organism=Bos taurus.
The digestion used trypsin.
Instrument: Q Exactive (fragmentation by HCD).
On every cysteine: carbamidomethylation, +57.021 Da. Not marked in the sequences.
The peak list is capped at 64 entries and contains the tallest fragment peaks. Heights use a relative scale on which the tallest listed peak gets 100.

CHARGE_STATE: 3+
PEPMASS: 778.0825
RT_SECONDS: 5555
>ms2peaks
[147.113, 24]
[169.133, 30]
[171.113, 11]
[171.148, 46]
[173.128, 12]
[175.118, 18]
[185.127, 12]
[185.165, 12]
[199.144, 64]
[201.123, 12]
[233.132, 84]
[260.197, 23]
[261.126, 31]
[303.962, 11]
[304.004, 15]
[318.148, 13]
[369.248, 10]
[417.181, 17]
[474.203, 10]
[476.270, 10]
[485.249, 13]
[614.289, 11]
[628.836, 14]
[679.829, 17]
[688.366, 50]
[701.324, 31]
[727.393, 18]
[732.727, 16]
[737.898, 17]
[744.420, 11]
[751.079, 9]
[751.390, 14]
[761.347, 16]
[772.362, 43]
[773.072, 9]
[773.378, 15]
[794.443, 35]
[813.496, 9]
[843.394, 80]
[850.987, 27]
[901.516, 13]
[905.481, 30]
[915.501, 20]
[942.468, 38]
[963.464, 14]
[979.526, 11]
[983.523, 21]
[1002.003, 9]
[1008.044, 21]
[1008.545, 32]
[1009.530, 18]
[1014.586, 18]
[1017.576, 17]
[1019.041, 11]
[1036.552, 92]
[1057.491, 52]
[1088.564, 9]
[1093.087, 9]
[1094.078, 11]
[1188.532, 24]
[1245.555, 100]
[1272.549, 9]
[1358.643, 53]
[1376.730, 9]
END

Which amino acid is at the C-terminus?
K (lysine).

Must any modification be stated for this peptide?
Yes, the peptide bears oxidation on M1.

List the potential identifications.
{"M[Oxidation]LGGQEILVPLRDSMTVSELK": "very strong, 99%"}

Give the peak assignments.
147.113 [y1]; 233.132 [a2]; 260.197 [y2]; 261.126 [b2]; 318.148 [b3]; 476.270 [y4]; 688.366 [y12 2+]; 737.898 [y13 2+]; 794.443 [y14 2+]; 850.987 [y15 2+]; 915.501 [y16 2+]; 979.526 [y17 2+]; 1008.044 [y18 2+]; 1008.545 [y18 2+ isotope]; 1036.552 [y19 2+]; 1093.087 [y20 2+]
Probably mixed in: VVIGMDVAASEFYR, 2+, precursor 778.89. Ions: 175.118 [y1]; 199.144 [b2]; 369.248 [b4]; 485.249 [y3]; 614.289 [y4]; 701.324 [y5]; 772.362 [y6]; 843.394 [y7]; 942.468 [y8]; 1057.491 [y9]; 1188.532 [y10]; 1245.555 [y11]; 1358.643 [y12]